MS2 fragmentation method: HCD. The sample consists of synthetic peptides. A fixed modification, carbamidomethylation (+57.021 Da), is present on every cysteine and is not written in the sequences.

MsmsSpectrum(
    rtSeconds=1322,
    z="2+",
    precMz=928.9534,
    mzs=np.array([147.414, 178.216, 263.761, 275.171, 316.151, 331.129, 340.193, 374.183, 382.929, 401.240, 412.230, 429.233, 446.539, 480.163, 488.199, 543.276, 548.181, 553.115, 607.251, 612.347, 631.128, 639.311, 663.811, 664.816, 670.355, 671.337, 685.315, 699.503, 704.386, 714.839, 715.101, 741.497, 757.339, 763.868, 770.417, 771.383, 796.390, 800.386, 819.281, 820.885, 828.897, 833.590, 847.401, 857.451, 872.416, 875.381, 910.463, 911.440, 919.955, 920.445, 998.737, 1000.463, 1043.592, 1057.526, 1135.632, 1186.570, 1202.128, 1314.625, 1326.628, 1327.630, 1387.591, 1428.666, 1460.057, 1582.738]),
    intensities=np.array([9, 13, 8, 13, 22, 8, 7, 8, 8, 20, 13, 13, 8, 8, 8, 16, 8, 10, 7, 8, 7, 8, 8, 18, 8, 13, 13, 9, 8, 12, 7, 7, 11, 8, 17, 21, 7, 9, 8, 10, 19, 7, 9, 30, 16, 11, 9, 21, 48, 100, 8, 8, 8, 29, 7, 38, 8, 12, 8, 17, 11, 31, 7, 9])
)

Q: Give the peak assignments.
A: {"y2": 275.171, "y3": 412.230, "y5": 612.347, "y7": 770.417, "y8": 857.451, "y10": 1057.526, "y11": 1186.570, "y12": 1314.625, "y13": 1428.666, "y13^2": 714.839, "y14^2": 771.383, "y15^2": 828.897, "y16^2": 872.416, "b3": 316.151, "b4": 429.233, "b5": 543.276, "b6": 671.337, "b7": 800.386, "b9": 1000.463, "b15": 1582.738, "y9-H2O": 910.463, "a4": 401.240, "parent-H2O^2": 919.955, "parent-NH3^2": 920.445}

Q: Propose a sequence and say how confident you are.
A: LSDINQEEASGTSLHQK - confident

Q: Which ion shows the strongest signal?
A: The peak at m/z 920.445 comes from parent-NH3^2, that is, the whole peptide after loss of ammonia.

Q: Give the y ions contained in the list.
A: y2, y3, y5, y7, y8, y10, y11, y12, y13, y14, y15 and y16.

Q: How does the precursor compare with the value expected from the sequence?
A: The deviation from the calculated m/z of 928.9529 is +0.6 ppm.

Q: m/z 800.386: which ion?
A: The peak at m/z 800.386 belongs to b7, i.e. the first 7 residues (LSDINQE), charge 1+.